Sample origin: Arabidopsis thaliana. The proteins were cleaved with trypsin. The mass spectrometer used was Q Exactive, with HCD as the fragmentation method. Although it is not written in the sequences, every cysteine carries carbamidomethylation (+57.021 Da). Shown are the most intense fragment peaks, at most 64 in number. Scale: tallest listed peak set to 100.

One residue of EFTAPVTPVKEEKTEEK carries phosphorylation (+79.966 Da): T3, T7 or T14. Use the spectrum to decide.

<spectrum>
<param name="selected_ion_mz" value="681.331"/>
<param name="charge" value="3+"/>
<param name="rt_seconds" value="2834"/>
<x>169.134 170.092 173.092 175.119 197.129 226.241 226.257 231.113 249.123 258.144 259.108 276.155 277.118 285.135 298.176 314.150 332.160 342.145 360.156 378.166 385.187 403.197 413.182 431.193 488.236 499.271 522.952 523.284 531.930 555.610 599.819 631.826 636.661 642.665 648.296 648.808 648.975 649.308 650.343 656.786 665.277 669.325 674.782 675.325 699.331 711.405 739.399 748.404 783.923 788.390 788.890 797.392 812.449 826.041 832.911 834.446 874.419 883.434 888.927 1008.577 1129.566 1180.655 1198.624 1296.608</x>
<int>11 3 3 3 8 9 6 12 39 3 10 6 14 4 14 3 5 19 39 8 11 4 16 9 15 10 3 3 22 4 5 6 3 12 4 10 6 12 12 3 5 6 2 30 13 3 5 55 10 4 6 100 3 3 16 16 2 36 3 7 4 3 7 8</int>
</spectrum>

The site is T14, and the peptide is written EFTAPVTPVKEEKT[Phospho]EEK. When tested against y10^2 at 648.808 and y10 at 1296.608, the placement at T14 holds and the placement at T7 does not. The site that agrees with y11^2 at 699.331, y13^2 at 797.392 and y14^2 at 832.911 is T14 and not T3.

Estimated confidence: 99%
Peaks accounted for:
internal PV-28: 169.134
internal TA: 173.092
internal PV: 197.129
a2: 249.123
y2-18: 258.144
b2-18: 259.108
y2: 276.155
b2: 277.118
internal PVT: 298.176
b3-18: 360.156
b3: 378.166
b4-18: 431.193
y4-98: 488.236
y14^3: 555.610
y10-98^2: 599.819
y10^2: 648.808
y10^2 M+1: 649.308
y11-98^2: 650.343
parent-18^3: 675.325
y11^2: 699.331
internal PVKEEK: 711.405
y13-98^2: 748.404
y14-98^2: 783.923
y13-18^2: 788.390
y13-18^2 M+1: 788.890
y13^2: 797.392
y14^2: 832.911
y15-98^2: 834.446
y7-98: 874.419
y15^2: 883.434
y10-98: 1198.624
y10: 1296.608